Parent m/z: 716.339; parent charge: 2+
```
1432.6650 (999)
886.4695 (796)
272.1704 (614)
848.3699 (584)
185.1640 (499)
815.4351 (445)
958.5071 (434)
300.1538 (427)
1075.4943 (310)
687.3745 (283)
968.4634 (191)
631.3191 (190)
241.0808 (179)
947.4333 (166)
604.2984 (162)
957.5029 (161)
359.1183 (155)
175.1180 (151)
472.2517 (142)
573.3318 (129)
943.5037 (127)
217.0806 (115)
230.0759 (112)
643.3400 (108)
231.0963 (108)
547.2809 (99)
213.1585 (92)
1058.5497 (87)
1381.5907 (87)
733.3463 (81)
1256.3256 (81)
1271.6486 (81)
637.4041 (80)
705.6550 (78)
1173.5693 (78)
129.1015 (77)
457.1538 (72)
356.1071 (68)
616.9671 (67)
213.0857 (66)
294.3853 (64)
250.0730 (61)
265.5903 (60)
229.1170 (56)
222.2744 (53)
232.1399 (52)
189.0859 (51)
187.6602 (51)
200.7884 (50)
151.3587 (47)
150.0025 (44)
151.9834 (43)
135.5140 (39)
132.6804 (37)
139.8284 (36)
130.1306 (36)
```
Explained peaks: 175.1180 [y1+ +R] | 272.1704 [y2+ +P] | 573.3318 [y5+ +TSL] | 687.3745 [y6+ +N] | 815.4351 [y7+ +Q] | 886.4695 [y8+ +A] | 957.5029 [y9+ +A] | 1058.5497 [y10+ +T] | 1173.5693 [y11+ +D] | 241.0808 [b2-H2O+] | 356.1071 [b3-H2O+] | 457.1538 [b4-H2O+] | 231.0963 [a2+]
Interpretation: EEDTAAQNTSLPR (confidence 99%)
Mods: none
Chemical formula: C57H94N18O25
Monoisotopic mass: 1430.6638 Da
Matched intensity: 33%
Cleavages seen: 9 of 12
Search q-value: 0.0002
Neutral mass: 1430.663 Da
Residues the ladder does not order: T9-L11

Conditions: Sample source (organism): Arabidopsis thaliana. Conditions of this sample: strain: Col-0; extract: anti-YFP co-immunoprecipitate. Protease for the digest: trypsin. The data come from Q Exactive. Note that fragments of known charge are reported as if singly charged.